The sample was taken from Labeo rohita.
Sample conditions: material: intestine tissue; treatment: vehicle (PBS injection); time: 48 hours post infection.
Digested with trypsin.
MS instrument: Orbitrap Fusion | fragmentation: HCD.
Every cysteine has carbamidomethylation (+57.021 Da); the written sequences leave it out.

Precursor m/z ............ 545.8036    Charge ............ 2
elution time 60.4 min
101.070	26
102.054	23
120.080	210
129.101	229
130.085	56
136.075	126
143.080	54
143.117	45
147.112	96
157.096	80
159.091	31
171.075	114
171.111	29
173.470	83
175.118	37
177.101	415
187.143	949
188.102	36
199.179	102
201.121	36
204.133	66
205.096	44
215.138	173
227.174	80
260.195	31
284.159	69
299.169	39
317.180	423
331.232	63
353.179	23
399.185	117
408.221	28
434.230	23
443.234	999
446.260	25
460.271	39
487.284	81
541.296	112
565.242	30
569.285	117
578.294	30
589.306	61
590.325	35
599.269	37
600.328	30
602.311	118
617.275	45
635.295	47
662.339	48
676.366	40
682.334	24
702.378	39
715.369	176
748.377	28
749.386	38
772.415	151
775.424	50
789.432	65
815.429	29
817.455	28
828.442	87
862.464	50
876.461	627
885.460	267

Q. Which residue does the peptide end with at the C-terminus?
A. K, that is, lysine.

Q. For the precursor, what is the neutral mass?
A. It is 1089.593 Da, since (m/z − 1.00728) × 2 gives that value.

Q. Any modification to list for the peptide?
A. No, none to report.

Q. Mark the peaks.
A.
187.143 → a2
876.461 → y8
129.101 → y1-H2O
215.138 → b2
147.112 → y1
284.159 → b3-H2O
789.432 → y7
331.232 → y3
130.085 → y1-NH3
460.271 → y4
260.195 → y2
102.054 → imm. E

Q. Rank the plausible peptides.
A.
  TISSLEEALK	near certain, 99%

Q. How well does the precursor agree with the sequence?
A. Error +0.8 ppm vs. calculated m/z 545.8032.